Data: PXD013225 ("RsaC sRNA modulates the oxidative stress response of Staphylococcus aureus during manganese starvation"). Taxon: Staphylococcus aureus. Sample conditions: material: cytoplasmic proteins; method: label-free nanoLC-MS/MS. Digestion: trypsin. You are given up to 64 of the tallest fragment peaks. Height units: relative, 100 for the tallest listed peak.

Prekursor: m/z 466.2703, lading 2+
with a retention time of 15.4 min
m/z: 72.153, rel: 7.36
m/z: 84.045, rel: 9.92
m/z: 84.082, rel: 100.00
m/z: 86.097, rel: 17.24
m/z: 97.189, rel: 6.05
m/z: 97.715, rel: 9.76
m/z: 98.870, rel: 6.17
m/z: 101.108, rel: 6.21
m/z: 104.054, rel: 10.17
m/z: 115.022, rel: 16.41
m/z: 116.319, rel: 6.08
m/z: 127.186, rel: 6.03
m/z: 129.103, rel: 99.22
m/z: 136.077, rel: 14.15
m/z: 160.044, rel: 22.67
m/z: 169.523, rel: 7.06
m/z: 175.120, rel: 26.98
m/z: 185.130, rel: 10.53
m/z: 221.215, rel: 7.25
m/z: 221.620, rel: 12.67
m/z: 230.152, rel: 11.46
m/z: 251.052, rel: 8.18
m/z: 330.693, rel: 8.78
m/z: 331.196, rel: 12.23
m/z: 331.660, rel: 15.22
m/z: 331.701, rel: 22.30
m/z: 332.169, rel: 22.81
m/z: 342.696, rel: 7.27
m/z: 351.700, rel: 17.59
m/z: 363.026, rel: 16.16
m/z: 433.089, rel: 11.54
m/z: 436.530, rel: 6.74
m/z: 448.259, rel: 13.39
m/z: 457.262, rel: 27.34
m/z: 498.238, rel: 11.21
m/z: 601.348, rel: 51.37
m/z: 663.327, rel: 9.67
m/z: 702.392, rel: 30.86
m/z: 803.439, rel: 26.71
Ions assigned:
  175.120 y1 +R
  601.348 y5
  702.392 y6 +T
  351.700 y6(2+)
  803.439 y7 +T
  230.152 b2 +KT
  331.196 b3 +T
  342.696 y6-H2O(2+)
  101.108 a1
  457.262 parent-H2O(2+)
  84.082 imm(K-NH3)
Best candidate: KTTPSNKR, 99%
Modified residues: none | Chemical formula: C38H70N14O13 | Theoretical neutral mass: 930.5247 Da | Precursor mass error: +1.5 ppm | Intensity explained: 43% | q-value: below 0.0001 | Observed mass: 930.526 Da | Order not fixed by the main ion series: P4-K7